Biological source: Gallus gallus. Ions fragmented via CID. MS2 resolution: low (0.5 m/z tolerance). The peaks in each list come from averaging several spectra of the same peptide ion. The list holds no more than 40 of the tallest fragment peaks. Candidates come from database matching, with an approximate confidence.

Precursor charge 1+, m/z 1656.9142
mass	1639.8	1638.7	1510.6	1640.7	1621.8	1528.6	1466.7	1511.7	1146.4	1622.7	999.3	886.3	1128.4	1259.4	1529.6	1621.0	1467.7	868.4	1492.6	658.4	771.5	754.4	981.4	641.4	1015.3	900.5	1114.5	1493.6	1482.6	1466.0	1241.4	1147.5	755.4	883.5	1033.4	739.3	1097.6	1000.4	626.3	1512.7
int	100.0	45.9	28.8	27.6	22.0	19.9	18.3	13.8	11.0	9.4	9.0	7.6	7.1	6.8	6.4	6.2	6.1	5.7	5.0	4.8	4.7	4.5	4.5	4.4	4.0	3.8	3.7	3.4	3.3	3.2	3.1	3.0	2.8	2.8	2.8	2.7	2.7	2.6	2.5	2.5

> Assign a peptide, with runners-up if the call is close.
{"MVQAITLEIFLNHK": "very high, 99%"}

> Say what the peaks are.
999.3  b9
1146.4  b10
1510.6  b13
739.3  b7-H2O
981.4  b9-H2O
1128.4  b10-H2O
1492.6  b13-H2O
1638.7  p-H2O
1639.8  p-NH3
1000.4  b9+i
1147.5  b10+i
1493.6  b13-H2O+i
1511.7  b13+i